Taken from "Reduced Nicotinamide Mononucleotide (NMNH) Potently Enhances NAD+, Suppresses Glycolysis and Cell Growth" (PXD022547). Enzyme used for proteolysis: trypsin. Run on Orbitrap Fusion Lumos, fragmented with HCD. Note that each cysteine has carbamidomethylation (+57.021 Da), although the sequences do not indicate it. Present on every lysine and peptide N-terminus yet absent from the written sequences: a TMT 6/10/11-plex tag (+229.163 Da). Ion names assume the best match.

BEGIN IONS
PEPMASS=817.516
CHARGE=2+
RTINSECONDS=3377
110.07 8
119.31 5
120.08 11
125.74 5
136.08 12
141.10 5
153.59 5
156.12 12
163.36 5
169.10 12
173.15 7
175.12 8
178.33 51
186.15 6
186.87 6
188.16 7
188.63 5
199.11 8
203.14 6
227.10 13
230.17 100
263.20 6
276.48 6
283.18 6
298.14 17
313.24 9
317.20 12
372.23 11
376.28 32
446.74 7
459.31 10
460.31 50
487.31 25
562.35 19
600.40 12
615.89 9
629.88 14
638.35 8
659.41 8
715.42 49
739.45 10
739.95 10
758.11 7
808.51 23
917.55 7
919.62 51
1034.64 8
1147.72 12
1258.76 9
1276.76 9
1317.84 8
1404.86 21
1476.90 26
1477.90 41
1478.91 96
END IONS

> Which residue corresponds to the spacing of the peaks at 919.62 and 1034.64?
Gap: 115.02 | Match: aspartate (D) | Residue mass: 115.03

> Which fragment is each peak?
intact tag	230.17
b1	317.20
y1	376.28
a3	459.31
b3	487.31
y2	562.35
b4	600.40
b7++	629.88
b5	715.42
parent-H2O++	808.51
y3	919.62
y4	1034.64
y5	1147.72
b7	1258.76
y7	1317.84

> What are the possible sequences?
SGLLDKWK [99%]